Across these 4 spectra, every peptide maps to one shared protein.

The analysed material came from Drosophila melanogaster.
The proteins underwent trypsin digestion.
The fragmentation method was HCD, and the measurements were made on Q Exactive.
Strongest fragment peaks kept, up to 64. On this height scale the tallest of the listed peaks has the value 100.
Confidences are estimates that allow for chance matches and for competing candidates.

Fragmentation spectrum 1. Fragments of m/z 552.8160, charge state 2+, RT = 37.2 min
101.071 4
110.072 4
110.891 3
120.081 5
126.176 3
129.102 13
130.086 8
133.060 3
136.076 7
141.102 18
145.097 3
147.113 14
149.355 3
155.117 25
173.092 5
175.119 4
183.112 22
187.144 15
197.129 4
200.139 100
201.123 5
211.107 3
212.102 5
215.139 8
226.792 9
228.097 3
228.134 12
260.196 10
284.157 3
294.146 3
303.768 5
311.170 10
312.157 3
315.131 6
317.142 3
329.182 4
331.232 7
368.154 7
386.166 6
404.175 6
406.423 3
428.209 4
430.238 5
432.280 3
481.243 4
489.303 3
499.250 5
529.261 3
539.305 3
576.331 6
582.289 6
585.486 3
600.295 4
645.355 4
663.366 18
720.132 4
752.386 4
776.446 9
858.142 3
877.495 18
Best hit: NITLSSGTALK
Reliability: very high
Lower-ranked matches: none found
Assigned peaks:
101.071 4 ?
110.072 4 ?
110.891 3 ?
120.081 5 ?
126.176 3 ?
129.102 13 y1-H2O
130.086 8 y1-NH3
133.060 3 ?
136.076 7 ?
141.102 18 ?
145.097 3 TA-CO internal
147.113 14 y1
149.355 3 ?
155.117 25 ?
173.092 5 TA internal
175.119 4 ?
183.112 22 LS-H2O internal
187.144 15 IT-CO internal
197.129 4 IT-H2O internal
200.139 100 a2
201.123 5 LS internal
211.107 3 b2-NH3
212.102 5 ?
215.139 8 IT internal
226.792 9 ?
228.097 3 ?
228.134 12 b2
260.196 10 y2
284.157 3 ?
294.146 3 ?
303.768 5 ?
311.170 10 b3-H2O
312.157 3 b3-NH3
315.131 6 ?
317.142 3 SGTA internal
329.182 4 b3
331.232 7 y3
368.154 7 ?
386.166 6 ?
404.175 6 ?
406.423 3 ?
428.209 4 ?
430.238 5 ?
432.280 3 y4
481.243 4 ?
489.303 3 y5
499.250 5 ?
529.261 3 ?
539.305 3 ?
576.331 6 y6
582.289 6 ?
585.486 3 ?
600.295 4 ?
645.355 4 y7-H2O
663.366 18 y7
720.132 4 ?
752.386 4 ?
776.446 9 y8
858.142 3 ?
877.495 18 y9

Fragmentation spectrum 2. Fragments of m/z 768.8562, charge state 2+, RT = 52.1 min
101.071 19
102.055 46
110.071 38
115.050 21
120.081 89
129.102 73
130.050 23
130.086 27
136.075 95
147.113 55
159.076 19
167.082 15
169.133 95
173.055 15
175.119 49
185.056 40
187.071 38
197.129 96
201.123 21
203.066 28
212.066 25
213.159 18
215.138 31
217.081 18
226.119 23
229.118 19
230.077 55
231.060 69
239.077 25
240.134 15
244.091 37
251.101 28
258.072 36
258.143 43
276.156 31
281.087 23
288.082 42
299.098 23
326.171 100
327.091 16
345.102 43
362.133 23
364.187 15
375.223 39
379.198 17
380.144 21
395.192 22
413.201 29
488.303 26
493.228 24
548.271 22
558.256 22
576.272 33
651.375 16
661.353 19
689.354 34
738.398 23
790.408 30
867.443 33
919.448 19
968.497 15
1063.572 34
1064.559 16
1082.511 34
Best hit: DDGGEPVESYLVEK
Reliability: very high
Lower-ranked matches: none found
Assigned peaks:
101.071 19 ?
102.055 46 imm. E
110.071 38 ?
115.050 21 ?
120.081 89 ?
129.102 73 y1-H2O
130.050 23 ?
130.086 27 y1-NH3
136.075 95 imm. Y
147.113 55 y1
159.076 19 ?
167.082 15 ?
169.133 95 ?
173.055 15 ?
175.119 49 ?
185.056 40 ?
187.071 38 ?
197.129 96 ?
201.123 21 ?
203.066 28 a2
212.066 25 ?
213.159 18 ?
215.138 31 ?
217.081 18 ?
226.119 23 ?
229.118 19 ?
230.077 55 DGG internal
231.060 69 b2
239.077 25 ?
240.134 15 ?
244.091 37 GGE internal
251.101 28 ?
258.072 36 ?
258.143 43 y2-H2O
276.156 31 y2
281.087 23 ?
288.082 42 b3
299.098 23 ?
326.171 100 EPV internal
327.091 16 b4-H2O
345.102 43 b4
362.133 23 ESY-H2O internal
364.187 15 SYL internal
375.223 39 y3
379.198 17 ?
380.144 21 ESY internal
395.192 22 ?
413.201 29 PVES internal
488.303 26 y4
493.228 24 ESYL internal
548.271 22 ?
558.256 22 ?
576.272 33 ?
651.375 16 y5
661.353 19 ?
689.354 34 ?
738.398 23 y6
790.408 30 ?
867.443 33 y7
919.448 19 ?
968.497 15 ?
1063.572 34 y9
1064.559 16 ?
1082.511 34 ?

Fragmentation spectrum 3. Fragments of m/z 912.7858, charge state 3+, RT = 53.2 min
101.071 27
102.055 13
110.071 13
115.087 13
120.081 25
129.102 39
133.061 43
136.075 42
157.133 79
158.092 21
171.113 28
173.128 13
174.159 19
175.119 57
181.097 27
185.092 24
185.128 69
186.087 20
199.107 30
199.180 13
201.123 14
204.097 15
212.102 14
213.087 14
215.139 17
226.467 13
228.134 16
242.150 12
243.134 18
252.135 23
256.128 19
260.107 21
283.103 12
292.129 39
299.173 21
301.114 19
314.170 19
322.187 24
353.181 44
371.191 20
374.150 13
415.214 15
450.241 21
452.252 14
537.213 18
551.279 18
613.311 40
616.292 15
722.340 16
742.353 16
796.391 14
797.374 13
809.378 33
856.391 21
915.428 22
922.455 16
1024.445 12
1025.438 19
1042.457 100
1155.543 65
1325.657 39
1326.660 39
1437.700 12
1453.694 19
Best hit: ALETNSPTPTATVQGLIEGNEYQFR
Reliability: very high
Lower-ranked matches: none found
Assigned peaks:
101.071 27 imm. Q
102.055 13 imm. E
110.071 13 ?
115.087 13 ?
120.081 25 imm. F
129.102 39 ?
133.061 43 ?
136.075 42 imm. Y
157.133 79 a2
158.092 21 y1-NH3
171.113 28 GL internal
173.128 13 TV-CO internal
174.159 19 ?
175.119 57 y1
181.097 27 PT-H2O internal
185.092 24 SP internal
185.128 69 b2
186.087 20 QG internal
199.107 30 PT internal
199.180 13 ?
201.123 14 TV internal
204.097 15 ?
212.102 14 ?
213.087 14 ?
215.139 17 LE-CO internal
226.467 13 ?
228.134 16 VQ internal
242.150 12 ?
243.134 18 LE internal
252.135 23 ?
256.128 19 ?
260.107 21 ?
283.103 12 EGN-H2O internal
292.129 39 YQ internal
299.173 21 QGL internal
301.114 19 EGN internal
314.170 19 b3
322.187 24 y2
353.181 44 ?
371.191 20 TPTA internal
374.150 13 ?
415.214 15 b4
450.241 21 y3
452.252 14 ?
537.213 18 ?
551.279 18 ?
613.311 40 y4
616.292 15 b6
722.340 16 ?
742.353 16 y5
796.391 14 b8-H2O
797.374 13 b8-NH3
809.378 33 ?
856.391 21 y6
915.428 22 ?
922.455 16 ?
1024.445 12 y8-H2O
1025.438 19 y8-NH3
1042.457 100 y8
1155.543 65 y9
1325.657 39 y11
1326.660 39 y11 isotope
1437.700 12 ?
1453.694 19 y12

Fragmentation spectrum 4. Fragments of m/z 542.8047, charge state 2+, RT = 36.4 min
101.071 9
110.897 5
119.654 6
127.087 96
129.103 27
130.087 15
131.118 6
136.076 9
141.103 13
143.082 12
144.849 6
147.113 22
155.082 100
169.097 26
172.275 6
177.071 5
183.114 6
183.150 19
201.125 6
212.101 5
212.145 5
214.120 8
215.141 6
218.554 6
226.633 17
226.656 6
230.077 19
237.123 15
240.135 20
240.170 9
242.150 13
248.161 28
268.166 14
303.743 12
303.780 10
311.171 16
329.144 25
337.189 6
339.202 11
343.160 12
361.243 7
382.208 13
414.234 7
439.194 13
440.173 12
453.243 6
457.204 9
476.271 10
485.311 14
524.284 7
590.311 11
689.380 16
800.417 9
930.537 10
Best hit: GPLQVNDITK
Reliability: very high
Lower-ranked matches: none found
Assigned peaks:
101.071 9 imm. Q
110.897 5 ?
119.654 6 ?
127.087 96 a2
129.103 27 y1-H2O
130.087 15 y1-NH3
131.118 6 ?
136.076 9 ?
141.103 13 ?
143.082 12 ?
144.849 6 ?
147.113 22 y1
155.082 100 b2
169.097 26 ?
172.275 6 ?
177.071 5 ?
183.114 6 ?
183.150 19 ?
201.125 6 ?
212.101 5 ?
212.145 5 ?
214.120 8 VN internal
215.141 6 IT internal
218.554 6 ?
226.633 17 ?
226.656 6 ?
230.077 19 ND internal
237.123 15 ?
240.135 20 ?
240.170 9 a3
242.150 13 LQ internal
248.161 28 y2
268.166 14 b3
303.743 12 ?
303.780 10 ?
311.171 16 ?
329.144 25 VND internal
337.189 6 ?
339.202 11 PLQ internal
343.160 12 NDI internal
361.243 7 y3
382.208 13 ?
414.234 7 ?
439.194 13 ?
440.173 12 ?
453.243 6 ?
457.204 9 QVND internal
476.271 10 y4
485.311 14 ?
524.284 7 ?
590.311 11 y5
689.380 16 y6
800.417 9 y7-NH3
930.537 10 y8

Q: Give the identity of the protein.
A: Bent, isoform F (bt, D1YSG0).